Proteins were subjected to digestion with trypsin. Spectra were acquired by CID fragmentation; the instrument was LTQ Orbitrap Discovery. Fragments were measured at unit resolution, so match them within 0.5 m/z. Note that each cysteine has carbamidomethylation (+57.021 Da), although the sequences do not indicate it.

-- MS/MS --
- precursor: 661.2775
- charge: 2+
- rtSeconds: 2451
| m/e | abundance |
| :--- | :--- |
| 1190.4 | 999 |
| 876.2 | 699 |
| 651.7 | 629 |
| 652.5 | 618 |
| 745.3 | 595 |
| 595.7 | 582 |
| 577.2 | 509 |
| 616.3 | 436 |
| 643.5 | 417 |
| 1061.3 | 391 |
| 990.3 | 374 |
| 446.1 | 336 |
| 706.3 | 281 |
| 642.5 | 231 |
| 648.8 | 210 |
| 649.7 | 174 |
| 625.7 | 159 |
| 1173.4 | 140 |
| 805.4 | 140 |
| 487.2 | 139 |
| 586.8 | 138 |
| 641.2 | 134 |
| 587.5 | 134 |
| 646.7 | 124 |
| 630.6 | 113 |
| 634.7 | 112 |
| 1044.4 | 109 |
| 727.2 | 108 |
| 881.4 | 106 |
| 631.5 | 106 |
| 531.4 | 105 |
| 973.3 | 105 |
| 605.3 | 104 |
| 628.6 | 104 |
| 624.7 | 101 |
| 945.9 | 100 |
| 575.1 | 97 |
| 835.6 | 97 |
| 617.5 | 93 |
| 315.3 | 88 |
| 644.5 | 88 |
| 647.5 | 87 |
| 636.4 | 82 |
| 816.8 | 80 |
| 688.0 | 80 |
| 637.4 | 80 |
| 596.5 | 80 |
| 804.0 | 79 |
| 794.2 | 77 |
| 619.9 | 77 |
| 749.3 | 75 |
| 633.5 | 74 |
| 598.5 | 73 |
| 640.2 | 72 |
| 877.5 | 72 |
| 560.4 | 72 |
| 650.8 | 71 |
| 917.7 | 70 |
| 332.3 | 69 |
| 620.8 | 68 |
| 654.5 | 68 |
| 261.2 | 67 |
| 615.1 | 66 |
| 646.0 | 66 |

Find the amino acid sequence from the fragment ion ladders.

The precursor appears at m/z 661.2775 with charge 2+; its neutral mass is 1320.540 Da.

The y ladder begins at 19.018 (water plus a proton) and is read from the C-terminus:
y2 261.2: +242.2 = a gap, perhaps E + L/I, or K/Q + N
y3 332.3: +71.1 = A
y4 446.1: +113.8 = N
y5 577.2: +131.1 = M
y6 706.3: +129.1 = E
Subtract the last y ion from the whole peptide (MH+): 615.2 = a gap that this step does not resolve

Series: b; read from: N-terminus; start: a proton (1.007):
b ion 487.2: +486.2 = a gap that this step does not resolve
b ion 616.3: +129.1 = E
b ion 745.3: +129.0 = E
b ion 876.2: +130.9 = M
b ion 990.3: +114.1 = N
b ion 1061.3: +71.0 = A
b ion 1190.4: +129.1 = E
Whole peptide (MH+, less water) minus the last b ion: 113.1 = L/I

Putting the steps together: <gap 486.2>EEMNAEL. This is not a full sequence. Leu and Ile weigh the same, so both are written L.

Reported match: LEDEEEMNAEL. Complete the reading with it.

- LEDE: calculated 486.196, observed 486.2
The whole peptide comes to 1320.539 Da, against 1320.540 measured.

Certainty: very strong, 99%
Ions assigned: y2 (261.2); y3 (332.3); y4 (446.1); b4 (487.2); y5 (577.2); b5 (616.3); b5 isotope (617.5); y6 (706.3); b6-H2O (727.2); b6 (745.3); b7 (876.2); b8-NH3 (973.3); b8 (990.3); b9-NH3 (1044.4); b9 (1061.3); b10-NH3 (1173.4); b10 (1190.4)